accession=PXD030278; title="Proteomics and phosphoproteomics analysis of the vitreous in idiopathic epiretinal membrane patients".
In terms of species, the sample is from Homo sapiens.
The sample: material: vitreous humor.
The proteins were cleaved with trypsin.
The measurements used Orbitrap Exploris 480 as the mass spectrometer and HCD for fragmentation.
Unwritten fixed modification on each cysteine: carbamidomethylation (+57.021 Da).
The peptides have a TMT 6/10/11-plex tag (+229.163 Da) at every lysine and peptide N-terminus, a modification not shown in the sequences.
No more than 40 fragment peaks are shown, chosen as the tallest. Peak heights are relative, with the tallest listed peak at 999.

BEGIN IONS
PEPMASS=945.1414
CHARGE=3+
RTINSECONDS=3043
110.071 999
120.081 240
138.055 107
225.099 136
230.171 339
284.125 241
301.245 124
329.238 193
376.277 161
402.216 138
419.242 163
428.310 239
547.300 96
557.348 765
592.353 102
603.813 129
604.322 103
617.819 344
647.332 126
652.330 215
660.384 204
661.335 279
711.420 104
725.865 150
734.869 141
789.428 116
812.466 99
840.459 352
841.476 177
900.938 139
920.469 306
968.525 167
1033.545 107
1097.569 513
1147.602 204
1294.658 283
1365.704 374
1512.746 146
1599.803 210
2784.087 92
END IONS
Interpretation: VVEPGEQEHSFAFNIMEIQPFR
ID confidence: 0.99
Alternative assignments: nothing close
Modifications: only the fixed ones
Monoisotopic mass: 2832.4108 Da
Precursor error: -3.0 ppm
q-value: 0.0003
Protein match: Semaphorin-7A (SEMA7A, O75326)
Residues: 439-460
Precursor neutral mass: 2832.402 Da
Residues whose order the peaks leave open: P4-G5, P20-R22
Interpreted peaks: 419.242 is y3; 547.300 is y4; 660.384 is y5; 789.428 is y6; 920.469 is y7; 1033.545 is y8; 1147.602 is y9; 1294.658 is y10; 1365.704 is y11; 1512.746 is y12; 1599.803 is y13; 329.238 is b1; 428.310 is b2; 557.348 is b3; 711.420 is b5; 840.459 is b6; 968.525 is b7; 1097.569 is b8; 617.819 is b9^2; 661.335 is b10^2; 734.869 is b11^2; 900.938 is b14^2; 402.216 is y3-17; 652.330 is b10-18^2; 725.865 is b11-18^2; 301.245 is a1; 225.099 is internal HS; 284.125 is internal EPG; 110.071 is imm H; 120.081 is imm F; 230.171 is tag ion